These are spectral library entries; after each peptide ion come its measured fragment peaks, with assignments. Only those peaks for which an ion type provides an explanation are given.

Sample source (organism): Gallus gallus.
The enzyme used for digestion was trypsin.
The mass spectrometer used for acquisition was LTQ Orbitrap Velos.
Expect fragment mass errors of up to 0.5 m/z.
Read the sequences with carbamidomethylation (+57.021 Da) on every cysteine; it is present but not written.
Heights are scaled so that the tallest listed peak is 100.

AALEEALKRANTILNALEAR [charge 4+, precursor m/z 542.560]
-----
    MZ=244.8|INT=4 y4^2
    MZ=246.2|INT=11 y2
    MZ=280.5|INT=5 y5^2
    MZ=337.4|INT=11 y6^2
    MZ=375.4|INT=78 y3
    MZ=376.4|INT=11 y3 M+1
    MZ=385.4|INT=4 b4
    MZ=393.8|INT=8 y7^2
    MZ=461.4|INT=10 b13^3
    MZ=488.4|INT=54 y4
    MZ=489.4|INT=15 y4 M+1
    MZ=499.3|INT=20 b14^3
    MZ=559.4|INT=18 y5
    MZ=560.8|INT=85 b16^3
    MZ=635.2|INT=37 b12^2
    MZ=673.5|INT=28 y6
    MZ=676.2|INT=14 y18^3
    MZ=682.7|INT=15 b13-H2O^2
    MZ=691.7|INT=90 b13^2
    MZ=739.3|INT=19 b14-H2O^2
    MZ=748.2|INT=55 b14^2
    MZ=805.3|INT=69 b15^2
    MZ=831.8|INT=23 b16-H2O^2
    MZ=840.8|INT=100 b16^2
    MZ=897.4|INT=4 b17^2
-----
Estimated confidence: 0.99

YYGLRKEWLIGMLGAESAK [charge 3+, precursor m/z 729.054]
-----
    MZ=299.3|INT=19 a2
    MZ=327.3|INT=9 b5^2 or b2
    MZ=434.3|INT=3 y4
    MZ=455.8|INT=4 b7^2
    MZ=562.3|INT=38 y6
    MZ=563.4|INT=11 y6 M+1
    MZ=605.6|INT=22 b9^2
    MZ=662.1|INT=44 b10^2
    MZ=675.4|INT=28 y7
    MZ=676.6|INT=13 y7 M+1
    MZ=756.2|INT=12 b12^2
    MZ=806.4|INT=24 y8
    MZ=812.8|INT=26 b13^2
    MZ=863.5|INT=100 y9
    MZ=864.5|INT=46 y9 M+1
    MZ=930.3|INT=27 y17^2
    MZ=976.6|INT=33 y10
    MZ=977.6|INT=25 y10 M+1
    MZ=1089.7|INT=4 y11
    MZ=1090.7|INT=3 y11 M+1
    MZ=1096.5|INT=3 b8
    MZ=1097.7|INT=3 b8 M+1
    MZ=1209.7|INT=4 b9
    MZ=1210.8|INT=3 b9 M+1
-----
Estimated confidence: 0.99